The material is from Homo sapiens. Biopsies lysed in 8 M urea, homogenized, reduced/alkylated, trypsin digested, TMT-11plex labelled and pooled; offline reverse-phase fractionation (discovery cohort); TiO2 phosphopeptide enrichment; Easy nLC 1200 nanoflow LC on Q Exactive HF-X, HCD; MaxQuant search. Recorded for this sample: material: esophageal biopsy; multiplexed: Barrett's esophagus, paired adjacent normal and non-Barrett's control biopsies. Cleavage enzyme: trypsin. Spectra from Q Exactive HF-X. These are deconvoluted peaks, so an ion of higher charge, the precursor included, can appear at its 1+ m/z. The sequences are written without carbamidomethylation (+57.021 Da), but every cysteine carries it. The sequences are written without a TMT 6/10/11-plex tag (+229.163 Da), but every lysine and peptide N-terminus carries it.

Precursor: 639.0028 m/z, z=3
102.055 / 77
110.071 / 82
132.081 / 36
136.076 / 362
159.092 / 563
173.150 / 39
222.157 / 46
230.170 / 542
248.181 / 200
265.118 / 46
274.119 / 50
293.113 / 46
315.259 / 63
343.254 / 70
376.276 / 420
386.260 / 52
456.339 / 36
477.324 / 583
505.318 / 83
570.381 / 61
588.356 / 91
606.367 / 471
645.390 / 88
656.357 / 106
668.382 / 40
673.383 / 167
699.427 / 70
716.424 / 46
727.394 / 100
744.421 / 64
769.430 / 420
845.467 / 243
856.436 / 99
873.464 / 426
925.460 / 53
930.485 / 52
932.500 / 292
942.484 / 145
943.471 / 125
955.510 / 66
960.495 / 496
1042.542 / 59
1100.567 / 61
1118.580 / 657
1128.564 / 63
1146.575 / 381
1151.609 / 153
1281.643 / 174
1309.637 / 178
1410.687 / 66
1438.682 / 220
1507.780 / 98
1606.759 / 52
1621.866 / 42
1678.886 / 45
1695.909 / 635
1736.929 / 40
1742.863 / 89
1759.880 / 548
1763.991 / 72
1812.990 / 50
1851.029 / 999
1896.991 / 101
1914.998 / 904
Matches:
1. SRAEAESWYQ[Deamidated]TK - 99%
Mods: deamidation on Q10
Chemical formula: C79[13C]8H133N19[15N]2O27
Precursor mass error: -1.2 ppm
Share of listed intensity explained: 69%
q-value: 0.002
Measured neutral mass: 1913.987 Da
Residues the ladder does not order: S1-E4
Assignments: 102.055 -> imm(E); 136.076 -> imm(Y); 159.092 -> imm(W); 230.170 -> whole tag; 265.118 -> internal YQ[Deamidated]-CO; 274.119 -> internal SW; 293.113 -> internal YQ[Deamidated]; 376.276 -> y1; 477.324 -> y2; 588.356 -> y3-H2O; 606.367 -> y3; 645.390 -> a4; 656.357 -> b4-NH3; 673.383 -> b4; 716.424 -> a5; 727.394 -> b5-NH3; 744.421 -> b5; 769.430 -> y4; 845.467 -> a6; 856.436 -> b6-NH3; 873.464 -> b6; 932.500 -> a7; 942.484 -> b7-H2O; 943.471 -> b7-NH3; 955.510 -> y5; 960.495 -> b7; 1042.542 -> y6; 1118.580 -> a8; 1128.564 -> b8-H2O; 1146.575 -> b8; 1281.643 -> a9; 1309.637 -> b9; 1410.687 -> a10; 1438.682 -> b10; 1914.998 -> precursor